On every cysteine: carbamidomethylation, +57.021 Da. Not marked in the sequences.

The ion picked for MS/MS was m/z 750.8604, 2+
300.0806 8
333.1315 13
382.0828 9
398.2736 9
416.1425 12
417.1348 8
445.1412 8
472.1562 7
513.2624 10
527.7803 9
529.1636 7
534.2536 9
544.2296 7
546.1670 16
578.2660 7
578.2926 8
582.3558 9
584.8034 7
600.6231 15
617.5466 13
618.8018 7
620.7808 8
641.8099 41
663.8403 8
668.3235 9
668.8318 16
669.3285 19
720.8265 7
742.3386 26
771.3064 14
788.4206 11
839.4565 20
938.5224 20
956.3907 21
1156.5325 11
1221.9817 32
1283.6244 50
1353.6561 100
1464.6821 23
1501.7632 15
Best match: VVAKPSEQVDDNAE - confident, 99%
Molecular formula: C62H101N17O26
Intensity explained: 38%
Protein: rRNA methylase (CCNA_01385, A0A0H3C7Y8)
Protein positions: 37-50
Species: Caulobacter vibrioides
Observed mass: 1499.706 Da
Stretches of unproven order: V1-K4, P5-S6, E7-Q8, D10-N12
Ion assignments: b4 398.27 | y5-NH3 546.17 | b6 582.36 | b12^2+ 641.81 | b13-H2O^2+ 668.32 | parent-NH3^2+ 742.34 | b8 839.46 | b9 938.52 | b13 1353.66

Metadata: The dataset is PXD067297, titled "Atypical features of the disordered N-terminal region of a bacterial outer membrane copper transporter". The biological material was derived from Caulobacter vibrioides NA1000. Experimental condition: strain: NA1000; medium: PYE. Protease used: trypsin. Source instrument: timsTOF Pro.